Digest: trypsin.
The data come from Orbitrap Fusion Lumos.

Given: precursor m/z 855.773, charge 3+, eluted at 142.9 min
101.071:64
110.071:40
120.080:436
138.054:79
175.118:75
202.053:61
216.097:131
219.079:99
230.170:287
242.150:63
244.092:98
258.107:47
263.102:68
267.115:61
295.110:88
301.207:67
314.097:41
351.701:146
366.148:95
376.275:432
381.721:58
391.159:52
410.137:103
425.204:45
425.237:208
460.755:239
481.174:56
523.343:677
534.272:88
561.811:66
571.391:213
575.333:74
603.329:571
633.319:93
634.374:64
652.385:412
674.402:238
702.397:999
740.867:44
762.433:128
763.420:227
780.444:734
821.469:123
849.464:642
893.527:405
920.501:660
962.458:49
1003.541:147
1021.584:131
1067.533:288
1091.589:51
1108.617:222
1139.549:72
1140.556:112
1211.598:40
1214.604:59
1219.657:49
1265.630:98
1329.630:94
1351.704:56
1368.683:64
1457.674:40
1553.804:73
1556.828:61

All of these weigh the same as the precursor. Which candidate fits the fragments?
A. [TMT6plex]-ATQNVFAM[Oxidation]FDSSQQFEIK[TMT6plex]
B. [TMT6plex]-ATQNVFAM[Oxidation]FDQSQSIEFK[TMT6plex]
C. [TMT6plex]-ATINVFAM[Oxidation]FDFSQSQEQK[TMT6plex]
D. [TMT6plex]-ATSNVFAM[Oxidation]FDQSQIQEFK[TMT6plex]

The peptide is [TMT6plex]-ATSNVFAM[Oxidation]FDQSQIQEFK[TMT6plex] (D). Matches (b and y ions) = 6 for A, 4 for B, 2 for C and 16 for D.

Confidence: 0.99
Marked peaks:
101.071  imm. Q
120.080  imm. F
216.097  internal-QS
219.079  internal-AM[Oxidation]
230.170  intact tag
242.150  internal-QI
244.092  internal-DQ
258.107  internal-QE
263.102  internal-FD
267.115  internal-M[Oxidation]F-CO
295.110  internal-M[Oxidation]F
301.207  b1
366.148  internal-FAM[Oxidation]
376.275  y1
381.721  y4-H2O++
391.159  internal-FDQ
410.137  internal-M[Oxidation]FD
481.174  internal-AM[Oxidation]FD
523.343  y2
575.333  a4
603.329  b4
634.374  y3-H2O
652.385  y3
674.402  a5
702.397  b5
762.433  y4-H2O
763.420  y4-NH3
780.444  y4
821.469  a6
849.464  b6
893.527  y5
920.501  b7
1003.541  b8-CH4SO
1021.584  y6
1067.533  b8
1091.589  y7-NH3
1108.617  y7
1214.604  b9
1219.657  y8-NH3
1265.630  b10-CH4SO
1329.630  b10
1351.704  y9